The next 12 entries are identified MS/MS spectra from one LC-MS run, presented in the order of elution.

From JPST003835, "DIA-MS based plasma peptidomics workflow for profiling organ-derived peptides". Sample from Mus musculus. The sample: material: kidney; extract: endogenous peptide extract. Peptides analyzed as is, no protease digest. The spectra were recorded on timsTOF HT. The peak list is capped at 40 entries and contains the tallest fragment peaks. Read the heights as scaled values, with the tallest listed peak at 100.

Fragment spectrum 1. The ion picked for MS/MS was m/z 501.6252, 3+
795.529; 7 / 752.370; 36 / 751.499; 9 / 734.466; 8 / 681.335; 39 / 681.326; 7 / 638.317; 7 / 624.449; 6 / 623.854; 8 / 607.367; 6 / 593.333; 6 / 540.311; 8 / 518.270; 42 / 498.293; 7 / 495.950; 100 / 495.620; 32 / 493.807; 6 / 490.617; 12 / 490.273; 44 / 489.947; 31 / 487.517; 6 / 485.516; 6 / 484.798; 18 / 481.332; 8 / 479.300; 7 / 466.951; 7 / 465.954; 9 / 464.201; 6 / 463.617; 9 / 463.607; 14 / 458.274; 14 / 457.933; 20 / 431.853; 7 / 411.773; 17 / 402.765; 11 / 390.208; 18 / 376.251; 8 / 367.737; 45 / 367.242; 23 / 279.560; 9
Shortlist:
* QKRLPKAYQTRN	90%
Molecular formula: C65H111N23O18; Share of listed intensity explained: 58%; Cleavages seen: 5 of 11; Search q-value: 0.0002; Neutral mass: 1501.854 Da
Assigned peaks:
495.950: prec-17^3+
367.737: b(6)-17^2+
518.270: y(4)
681.335: y(5)
752.370: y(6)
495.620: prec-18^3+
367.242: b(6)-18^2+
390.208: y(3)
411.773: b(7)^2+
402.765: b(7)-18^2+
751.499: b(6)
623.854: y(10)^2+
376.251: b(6)^2+
734.466: b(6)-17

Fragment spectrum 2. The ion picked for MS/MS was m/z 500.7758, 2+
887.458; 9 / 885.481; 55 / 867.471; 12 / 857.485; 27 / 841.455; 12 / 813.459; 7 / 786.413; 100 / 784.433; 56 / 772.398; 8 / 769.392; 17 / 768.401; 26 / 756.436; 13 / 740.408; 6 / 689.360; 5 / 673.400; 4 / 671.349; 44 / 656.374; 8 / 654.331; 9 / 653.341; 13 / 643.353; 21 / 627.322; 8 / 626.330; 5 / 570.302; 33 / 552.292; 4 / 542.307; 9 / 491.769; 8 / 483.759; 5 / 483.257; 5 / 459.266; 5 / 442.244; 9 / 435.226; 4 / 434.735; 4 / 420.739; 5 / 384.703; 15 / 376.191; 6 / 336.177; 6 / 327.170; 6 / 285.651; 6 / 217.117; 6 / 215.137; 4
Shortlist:
* LTPRSTQTP	99%
Molecular formula: C42H73N13O15; Share of listed intensity explained: 77%; Cleavages seen: 6 of 8; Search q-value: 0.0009; Neutral mass: 999.537 Da
Assigned peaks:
786.413: y(7)
784.433: b(7)
885.481: b(8)
671.349: y(6)-18
570.302: PRSTQ internal
857.485: a(8)
768.401: y(7)-18
769.392: y(7)-17
384.703: y(7)-18^2+
756.436: a(7)
867.471: b(8)-18
887.458: y(8)
442.244: TPRS internal
491.769: prec-18^2+
656.374: b(6)
217.117: y(2)
327.170: y(3)-18
336.177: y(6)-18^2+
689.360: y(6)
215.137: b(2)
435.226: y(8)-18^2+
434.735: b(8)-17^2+

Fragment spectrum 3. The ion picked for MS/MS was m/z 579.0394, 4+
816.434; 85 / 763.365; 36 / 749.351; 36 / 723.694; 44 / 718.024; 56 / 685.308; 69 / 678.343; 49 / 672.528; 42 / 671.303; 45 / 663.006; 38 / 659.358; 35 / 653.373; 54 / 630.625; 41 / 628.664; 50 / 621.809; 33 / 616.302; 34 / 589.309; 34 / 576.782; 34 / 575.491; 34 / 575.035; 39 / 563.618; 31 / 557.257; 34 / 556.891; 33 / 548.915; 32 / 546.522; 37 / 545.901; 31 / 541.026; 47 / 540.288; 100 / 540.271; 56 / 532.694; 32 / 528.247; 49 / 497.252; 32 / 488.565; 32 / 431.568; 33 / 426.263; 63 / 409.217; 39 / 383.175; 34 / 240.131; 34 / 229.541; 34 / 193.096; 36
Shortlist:
* GSNGDKRAPGDQGEKYIDLRH	90%
Molecular formula: C96H153N33O34; Share of listed intensity explained: 28%; Cleavages seen: 6 of 20; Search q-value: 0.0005; Neutral mass: 2312.128 Da
Assigned peaks:
540.288: y(4)
816.434: y(6)
685.308: b(14)^2+
653.373: y(5)
528.247: b(11)^2+
678.343: y(11)-18^2+
723.694: y(19)^3+
749.351: b(15)^2+

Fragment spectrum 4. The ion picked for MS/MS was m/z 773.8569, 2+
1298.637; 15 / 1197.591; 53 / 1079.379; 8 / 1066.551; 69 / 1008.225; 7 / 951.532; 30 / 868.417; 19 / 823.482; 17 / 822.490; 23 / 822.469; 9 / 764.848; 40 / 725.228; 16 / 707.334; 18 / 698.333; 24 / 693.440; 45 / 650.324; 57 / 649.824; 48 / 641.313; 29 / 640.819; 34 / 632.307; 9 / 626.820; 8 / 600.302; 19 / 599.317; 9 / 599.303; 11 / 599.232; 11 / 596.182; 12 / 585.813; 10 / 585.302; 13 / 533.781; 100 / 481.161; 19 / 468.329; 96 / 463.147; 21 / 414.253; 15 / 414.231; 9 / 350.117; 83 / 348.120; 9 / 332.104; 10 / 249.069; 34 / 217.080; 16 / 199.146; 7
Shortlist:
* VVIRPQEEDMTDD	99%
Molecular formula: C63H103N17O26S; Share of listed intensity explained: 87%; Cleavages seen: 9 of 12; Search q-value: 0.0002; Neutral mass: 1545.699 Da
Assigned peaks:
533.781: b(9)^2+
468.329: b(4)
350.117: y(3)
1066.551: b(9)
650.324: b(11)^2+ 13C
1197.591: b(10)
649.824: b(11)^2+
693.440: b(6)
764.848: prec-18^2+
249.069: y(2)
640.819: b(11)-18^2+
951.532: b(8)
641.313: b(11)-17^2+
698.333: b(12)-18^2+
822.490: b(7)
463.147: y(4)-18
481.161: y(4)
707.334: b(12)^2+
217.080: TD internal
725.228: y(6)
1298.637: b(11)
596.182: y(5)
599.303: b(10)^2+
599.232: PQEED internal
332.104: y(3)-18
348.120: DMT internal
1079.379: y(9)
199.146: b(2)

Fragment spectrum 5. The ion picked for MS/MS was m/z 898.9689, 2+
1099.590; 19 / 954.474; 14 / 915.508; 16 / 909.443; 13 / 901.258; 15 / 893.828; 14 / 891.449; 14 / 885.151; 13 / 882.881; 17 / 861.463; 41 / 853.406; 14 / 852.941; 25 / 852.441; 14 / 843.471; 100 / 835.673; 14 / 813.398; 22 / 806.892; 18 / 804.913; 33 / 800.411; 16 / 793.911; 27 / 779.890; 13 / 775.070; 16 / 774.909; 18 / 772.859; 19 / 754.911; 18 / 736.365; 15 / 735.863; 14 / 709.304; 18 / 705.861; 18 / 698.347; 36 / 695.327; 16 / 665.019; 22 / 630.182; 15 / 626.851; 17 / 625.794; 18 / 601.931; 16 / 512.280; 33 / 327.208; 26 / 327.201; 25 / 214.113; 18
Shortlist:
* NVIQGGEGQAPTRQATLG	90%
Molecular formula: C74H125N25O27; Share of listed intensity explained: 44%; Cleavages seen: 6 of 17; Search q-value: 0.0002; Neutral mass: 1795.923 Da
Assigned peaks:
843.471: y(8)
861.463: b(17)^2+
698.347: b(7)
804.913: b(16)^2+
512.280: b(5)
327.201: b(3)
852.941: b(17)-17^2+
1099.590: y(11)
736.365: y(15)^2+ 13C
735.863: y(15)^2+
852.441: b(17)-18^2+
954.474: b(10)

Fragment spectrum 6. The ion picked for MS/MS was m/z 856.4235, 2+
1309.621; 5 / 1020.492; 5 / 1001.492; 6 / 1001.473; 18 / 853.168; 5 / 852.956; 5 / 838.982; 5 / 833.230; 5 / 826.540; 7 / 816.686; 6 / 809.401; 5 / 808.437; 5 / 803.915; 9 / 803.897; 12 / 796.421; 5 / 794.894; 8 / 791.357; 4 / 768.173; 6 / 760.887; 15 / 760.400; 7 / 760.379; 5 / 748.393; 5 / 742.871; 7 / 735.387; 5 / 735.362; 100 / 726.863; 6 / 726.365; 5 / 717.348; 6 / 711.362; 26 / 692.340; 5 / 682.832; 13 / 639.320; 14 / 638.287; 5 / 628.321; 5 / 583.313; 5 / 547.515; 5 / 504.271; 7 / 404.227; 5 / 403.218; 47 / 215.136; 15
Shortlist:
* LEPDKQPPDTSTPLSS	99%
Molecular formula: C73H118N18O29; Share of listed intensity explained: 63%; Cleavages seen: 8 of 15; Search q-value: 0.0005; Neutral mass: 1710.832 Da
Assigned peaks:
735.362: y(14)^2+
403.218: y(4)
711.362: b(6)
1001.473: y(10)
215.136: a(2)
803.897: b(15)^2+
794.894: b(15)-18^2+
504.271: y(5)
726.863: y(14)-18^2+ 13C
726.365: y(14)-18^2+
583.313: b(5)
692.340: y(7)
1309.621: b(12)
1020.492: b(9)
760.379: b(14)^2+
791.357: y(15)-17^2+

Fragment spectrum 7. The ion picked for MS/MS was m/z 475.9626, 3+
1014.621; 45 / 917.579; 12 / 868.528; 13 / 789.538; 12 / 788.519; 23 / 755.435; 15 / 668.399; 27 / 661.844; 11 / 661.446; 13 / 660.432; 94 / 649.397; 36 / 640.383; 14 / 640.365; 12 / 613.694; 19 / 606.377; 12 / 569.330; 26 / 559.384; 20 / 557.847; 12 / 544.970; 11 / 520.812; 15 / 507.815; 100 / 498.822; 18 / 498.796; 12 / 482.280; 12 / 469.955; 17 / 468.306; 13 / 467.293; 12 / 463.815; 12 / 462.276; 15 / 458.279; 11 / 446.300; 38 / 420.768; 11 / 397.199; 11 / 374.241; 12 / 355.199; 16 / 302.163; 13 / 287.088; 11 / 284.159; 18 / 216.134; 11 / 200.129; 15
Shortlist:
* KSPVPEKTLVSLK	99%
Molecular formula: C65H116N16O19; Share of listed intensity explained: 60%; Cleavages seen: 9 of 12; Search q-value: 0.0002; Neutral mass: 1424.866 Da
Assigned peaks:
507.815: y(9)^2+
660.432: y(6)
1014.621: y(9)
446.300: y(4)
649.397: y(12)^2+
668.399: PEKTLV internal
569.330: PEKTL internal
788.519: y(7)
559.384: y(5)
469.955: prec-18^3+
355.199: PEK internal
640.383: b(12)^2+
482.280: b(9)-17^2+
917.579: y(8)
216.134: b(2)

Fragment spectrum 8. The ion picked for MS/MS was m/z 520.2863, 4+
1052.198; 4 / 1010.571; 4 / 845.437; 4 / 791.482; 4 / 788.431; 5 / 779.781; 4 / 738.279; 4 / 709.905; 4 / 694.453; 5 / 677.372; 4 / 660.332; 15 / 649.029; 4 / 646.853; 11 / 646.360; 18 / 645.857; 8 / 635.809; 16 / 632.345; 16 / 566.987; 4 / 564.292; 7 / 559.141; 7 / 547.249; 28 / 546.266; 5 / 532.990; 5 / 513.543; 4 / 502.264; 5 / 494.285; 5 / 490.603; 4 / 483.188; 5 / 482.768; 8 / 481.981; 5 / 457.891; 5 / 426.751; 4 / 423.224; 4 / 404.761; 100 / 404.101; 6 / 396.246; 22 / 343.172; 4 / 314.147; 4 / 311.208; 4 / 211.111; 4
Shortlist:
* SSRSEIKGFYDPPRRLLG	90%
Molecular formula: C92H148N28O27; Share of listed intensity explained: 58%; Cleavages seen: 5 of 17; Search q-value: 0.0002; Neutral mass: 2077.116 Da
Assigned peaks:
404.761: y(7)^2+
547.249: b(5)
396.246: y(7)-17^2+
635.809: b(11)^2+
660.332: b(6)
645.857: y(11)^2+
483.188: GFYD internal
788.431: b(7)
791.482: y(7)-17
423.224: b(8)^2+
314.147: b(3)-17
709.905: y(12)^2+
845.437: b(8)

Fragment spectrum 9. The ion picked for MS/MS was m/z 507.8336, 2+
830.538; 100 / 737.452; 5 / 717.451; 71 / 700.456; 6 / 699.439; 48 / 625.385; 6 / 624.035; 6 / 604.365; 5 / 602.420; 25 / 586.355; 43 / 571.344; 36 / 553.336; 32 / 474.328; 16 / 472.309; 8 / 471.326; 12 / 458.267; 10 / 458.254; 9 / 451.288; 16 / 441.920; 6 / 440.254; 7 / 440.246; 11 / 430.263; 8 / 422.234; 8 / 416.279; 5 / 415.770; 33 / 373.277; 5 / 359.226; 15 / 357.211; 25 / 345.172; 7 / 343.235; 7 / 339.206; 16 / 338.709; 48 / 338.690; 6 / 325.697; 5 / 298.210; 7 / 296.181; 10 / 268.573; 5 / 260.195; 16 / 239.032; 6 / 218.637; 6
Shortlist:
* AIIDKTLKL	99%
Molecular formula: C47H87N11O13; Share of listed intensity explained: 55%; Cleavages seen: 7 of 8; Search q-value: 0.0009; Neutral mass: 1013.653 Da
Assigned peaks:
830.538: y(7)
717.451: y(6)
699.439: y(6)-18
415.770: y(7)^2+
602.420: y(5)
357.211: IDK internal
474.328: y(4)
260.195: y(2)
359.226: y(6)^2+
471.326: KTLK internal
472.309: y(8)^2+
298.210: b(3)
345.172: DKT internal
737.452: b(7)-18
373.277: y(3)

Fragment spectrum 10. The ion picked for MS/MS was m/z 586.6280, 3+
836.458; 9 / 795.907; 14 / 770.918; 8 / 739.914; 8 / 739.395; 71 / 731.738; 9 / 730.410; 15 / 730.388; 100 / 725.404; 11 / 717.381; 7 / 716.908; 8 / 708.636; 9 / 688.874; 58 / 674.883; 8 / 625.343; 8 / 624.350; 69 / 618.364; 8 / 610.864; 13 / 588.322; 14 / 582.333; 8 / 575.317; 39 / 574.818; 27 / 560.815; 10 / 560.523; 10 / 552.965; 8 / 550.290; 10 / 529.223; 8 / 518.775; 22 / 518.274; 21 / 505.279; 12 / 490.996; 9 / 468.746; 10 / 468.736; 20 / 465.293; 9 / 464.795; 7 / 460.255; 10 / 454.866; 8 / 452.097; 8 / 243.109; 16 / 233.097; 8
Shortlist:
* NGALMKPSHVIVETMM	90%
Molecular formula: C75H128N20O22S3; Share of listed intensity explained: 59%; Cleavages seen: 7 of 15; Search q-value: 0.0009; Neutral mass: 1756.862 Da
Assigned peaks:
730.388: b(14)-18^2+
739.395: b(14)^2+
624.350: b(12)^2+
688.874: b(13)^2+
574.818: b(11)^2+
518.775: b(10)^2+ 13C
518.274: b(10)^2+
468.736: b(9)^2+
243.109: b(3)
795.907: b(15)-18^2+
233.097: TM internal

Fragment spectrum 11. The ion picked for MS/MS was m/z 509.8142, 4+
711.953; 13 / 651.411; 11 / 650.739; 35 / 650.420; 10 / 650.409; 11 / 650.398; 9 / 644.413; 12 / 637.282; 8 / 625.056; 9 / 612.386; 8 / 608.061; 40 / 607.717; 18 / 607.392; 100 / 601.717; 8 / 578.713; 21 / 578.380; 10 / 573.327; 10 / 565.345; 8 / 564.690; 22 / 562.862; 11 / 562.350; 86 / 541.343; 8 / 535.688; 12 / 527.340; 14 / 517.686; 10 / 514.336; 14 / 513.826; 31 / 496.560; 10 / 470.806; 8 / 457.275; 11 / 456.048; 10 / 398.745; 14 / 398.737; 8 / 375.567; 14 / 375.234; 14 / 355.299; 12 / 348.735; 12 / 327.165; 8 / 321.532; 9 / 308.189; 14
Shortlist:
* SEKIRVTVPALLRLTPRS	90%
Molecular formula: C90H162N28O25; Share of listed intensity explained: 49%; Cleavages seen: 8 of 17; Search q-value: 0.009; Neutral mass: 2035.228 Da
Assigned peaks:
607.392: y(16)^3+
562.350: y(10)^2+
513.826: y(9)^2+
564.690: y(15)^3+
375.567: y(10)^3+ 13C
375.234: y(10)^3+
711.953: y(13)^2+
644.413: b(17)^3+
457.275: b(8)^2+
650.409: y(17)^3+
573.327: y(5)
398.737: b(7)-18^2+
327.165: b(3)-18

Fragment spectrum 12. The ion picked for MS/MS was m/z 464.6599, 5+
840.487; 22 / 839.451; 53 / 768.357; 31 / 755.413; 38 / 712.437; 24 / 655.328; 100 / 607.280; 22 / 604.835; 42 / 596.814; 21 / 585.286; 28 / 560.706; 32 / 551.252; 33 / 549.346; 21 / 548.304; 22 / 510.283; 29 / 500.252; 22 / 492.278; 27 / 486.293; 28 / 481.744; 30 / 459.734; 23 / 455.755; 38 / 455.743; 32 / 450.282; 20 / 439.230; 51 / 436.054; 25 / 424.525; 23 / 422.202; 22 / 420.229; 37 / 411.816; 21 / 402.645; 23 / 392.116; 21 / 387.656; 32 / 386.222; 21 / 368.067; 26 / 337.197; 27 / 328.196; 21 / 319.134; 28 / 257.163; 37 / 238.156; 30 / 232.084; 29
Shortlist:
* PAAQAAFQKVVAGVAAALAHKYH	90%
Molecular formula: C107H167N31O27; Share of listed intensity explained: 37%; Cleavages seen: 6 of 22; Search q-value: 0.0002; Neutral mass: 2318.263 Da
Assigned peaks:
655.328: y(5)
839.451: y(7)
439.230: b(5)
604.835: y(12)^2+
420.229: y(7)^2+
455.743: y(8)^2+
768.357: b(8)-17
319.134: y(2)
337.197: AHK internal
422.202: b(5)-17
450.282: LAHK internal